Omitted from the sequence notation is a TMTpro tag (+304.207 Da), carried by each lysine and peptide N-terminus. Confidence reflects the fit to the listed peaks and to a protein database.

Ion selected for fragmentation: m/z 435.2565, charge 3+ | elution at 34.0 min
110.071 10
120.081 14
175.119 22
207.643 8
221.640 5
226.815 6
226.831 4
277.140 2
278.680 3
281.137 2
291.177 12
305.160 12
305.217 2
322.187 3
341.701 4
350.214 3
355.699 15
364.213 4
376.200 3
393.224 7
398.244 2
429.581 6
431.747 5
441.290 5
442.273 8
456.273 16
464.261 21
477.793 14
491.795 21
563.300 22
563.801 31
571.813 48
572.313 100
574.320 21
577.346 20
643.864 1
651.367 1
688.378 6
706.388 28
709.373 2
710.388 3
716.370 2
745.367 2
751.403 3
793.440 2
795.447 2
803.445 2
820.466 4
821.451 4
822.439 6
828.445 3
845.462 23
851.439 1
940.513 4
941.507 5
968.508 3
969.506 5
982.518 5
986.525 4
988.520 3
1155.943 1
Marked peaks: 110.071 = Imm-H; 120.081 = Imm-F; 175.119 = y1; 221.640 = b1++; 291.177 = b2-NH3++; 305.160 = y2-NH3; 305.217 = whole tag; 322.187 = y2; 355.699 = b3-NH3++; 364.213 = b3++; 376.200 = y3-NH3; 393.224 = y3; 429.581 = p-NH3+++; 431.747 = y7++; 442.273 = b1; 456.273 = b5++; 464.261 = y4; 491.795 = b6++; 577.346 = y5; 688.378 = y6-H2O; 706.388 = y6; 710.388 = b3-NH3; 845.462 = y7-NH3
First choice: HREIAAFR 99%
Chemical formula: C52[13C]7H95N17[15N]2O14 | Monoisotopic mass: 1302.7481 Da | Error: -0.4 ppm | Backbone bonds with an ion: 7 of 7 | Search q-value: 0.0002 | Order not shown by the fragments: none

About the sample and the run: Cleavage enzyme: trypsin. MS used: Orbitrap Fusion Lumos.